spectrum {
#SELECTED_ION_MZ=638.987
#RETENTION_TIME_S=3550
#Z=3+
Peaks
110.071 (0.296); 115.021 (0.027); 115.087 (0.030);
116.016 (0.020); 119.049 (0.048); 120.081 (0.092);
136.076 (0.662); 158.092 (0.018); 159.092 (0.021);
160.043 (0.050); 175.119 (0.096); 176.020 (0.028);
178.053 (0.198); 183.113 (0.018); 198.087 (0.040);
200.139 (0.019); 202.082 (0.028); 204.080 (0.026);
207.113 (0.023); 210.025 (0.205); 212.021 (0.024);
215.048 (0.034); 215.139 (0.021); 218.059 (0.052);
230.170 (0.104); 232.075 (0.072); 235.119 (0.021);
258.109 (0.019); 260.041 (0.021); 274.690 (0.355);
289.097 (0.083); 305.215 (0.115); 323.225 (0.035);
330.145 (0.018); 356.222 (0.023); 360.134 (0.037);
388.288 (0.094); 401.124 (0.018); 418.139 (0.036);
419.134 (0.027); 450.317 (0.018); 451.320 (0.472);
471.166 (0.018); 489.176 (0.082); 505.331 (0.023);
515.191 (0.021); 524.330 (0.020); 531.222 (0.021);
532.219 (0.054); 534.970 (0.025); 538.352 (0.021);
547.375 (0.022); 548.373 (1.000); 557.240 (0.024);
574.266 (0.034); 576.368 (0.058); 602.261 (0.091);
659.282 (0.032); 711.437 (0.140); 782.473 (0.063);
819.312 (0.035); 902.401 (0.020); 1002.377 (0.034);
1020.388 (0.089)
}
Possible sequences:
1. AC(+57.02)GAEIGC(+57.02)SNIAYPK(+304.21) (99%)
Modifications: carbamidomethylation on C2, carbamidomethylation on C8 and a TMTpro tag on K15
Elemental formula: C75[13C]7H132N20[15N]2O26S2
Theoretical neutral mass: 1913.9300 Da
Share of listed intensity explained: 65%
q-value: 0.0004
Source protein: Sodium/mannose cotransporter SLC5A10 (Slc5a10, Q5SWY8)
Position in protein: 341-355
Precursor neutral mass: 1913.939 Da
Order not shown by the fragments: A1-C2, S9-N10
Annotation: 136.076: imm(Y), 202.082: int(SN), 204.080: a2+, 218.059: int(C(+57.02)G), 232.075: b2+, 258.109: int(GAE), 274.690: y2++, 289.097: b3+, 305.215: intact tag, 356.222: y3++, 360.134: b4+, 418.139: int(C(+57.02)GAE), 419.134: int(GC(+57.02)SN), 451.320: y1+, 471.166: b5-H2O+, 489.176: b5+, 548.373: y2+, 574.266: a6+, 602.261: b6+, 659.282: b7+, 711.437: y3+, 782.473: y4+, 819.312: b8+, 1002.377: b10-H2O+, 1020.388: b10+

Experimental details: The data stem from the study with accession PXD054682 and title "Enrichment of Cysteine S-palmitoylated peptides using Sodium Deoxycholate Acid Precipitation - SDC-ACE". Organisms in this study: Acyrthosiphon pisum and Mus musculus. Carbonate membrane enrichment, NEM blocking of free cysteines, Lys-C/trypsin digestion, TMTpro labelling, SDC acid precipitation, DTT de-palmitoylation and iodoacetamide alkylation, high-pH RP fractionation into 20 fractions; nanoLC C18, Orbitrap Exploris 480, HCD. Conditions of this sample: material: tissue membrane protein fraction (pooled TMT mix of six tissues); tmt channels: kidney, heart, brain, liver, brown adipose tissue, white adipose tissue (2 replicates each), tissue mixture; extract: SDC-ACE enriched de-palmitoylated peptides; method: TMTpro labelling, high pH RP fractionation, Orbitrap Exploris 480, HCD; fraction: high pH fraction 05. The proteins underwent trypsin digestion. Precursors were fragmented using HCD.